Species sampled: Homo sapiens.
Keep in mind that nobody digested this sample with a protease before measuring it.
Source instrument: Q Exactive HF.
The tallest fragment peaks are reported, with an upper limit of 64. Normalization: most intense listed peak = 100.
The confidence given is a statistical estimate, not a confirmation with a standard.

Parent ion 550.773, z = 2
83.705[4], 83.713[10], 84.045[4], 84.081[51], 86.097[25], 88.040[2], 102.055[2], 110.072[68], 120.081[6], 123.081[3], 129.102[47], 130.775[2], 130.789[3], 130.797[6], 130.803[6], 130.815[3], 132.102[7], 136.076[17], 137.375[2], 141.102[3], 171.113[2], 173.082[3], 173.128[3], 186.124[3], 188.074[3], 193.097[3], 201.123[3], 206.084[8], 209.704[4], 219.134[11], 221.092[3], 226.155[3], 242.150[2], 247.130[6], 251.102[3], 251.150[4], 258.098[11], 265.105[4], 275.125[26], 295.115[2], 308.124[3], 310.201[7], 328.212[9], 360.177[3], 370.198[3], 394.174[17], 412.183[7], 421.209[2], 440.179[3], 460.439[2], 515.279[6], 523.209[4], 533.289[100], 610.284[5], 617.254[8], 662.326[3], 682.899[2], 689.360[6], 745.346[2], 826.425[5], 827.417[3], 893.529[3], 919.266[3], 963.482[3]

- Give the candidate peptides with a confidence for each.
  HHHHLGYSL
Confidence in the match: 99%

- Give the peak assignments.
  132.102 (y1+ +L), 219.134 (y2+ +S), 689.360 (y6+), 826.425 (y7+ +H), 963.482 (y8+ +H), 275.125 (b2+ +HH), 412.183 (b3+ +H), 662.326 (b5+ +HL), 360.177 (b6++ +G), 201.123 (y2-H2O+), 421.209 (y4-H2O+), 394.174 (b3-H2O+), 247.130 (a2+), 308.124 (internal-GYS), 86.097 (imm L/I), 110.072 (imm H), 136.076 (imm Y)

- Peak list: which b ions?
  b2, b3, b5 and b6.

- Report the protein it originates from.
  Zinc finger protein 609 (ZNF609, O15014), residues 1368 to 1376.

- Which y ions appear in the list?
  y1, y2, y6, y7 and y8.

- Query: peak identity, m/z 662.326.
  The ion at m/z 662.326 is b5+, corresponding to the first 5 residues (HHHHL), charge 1+.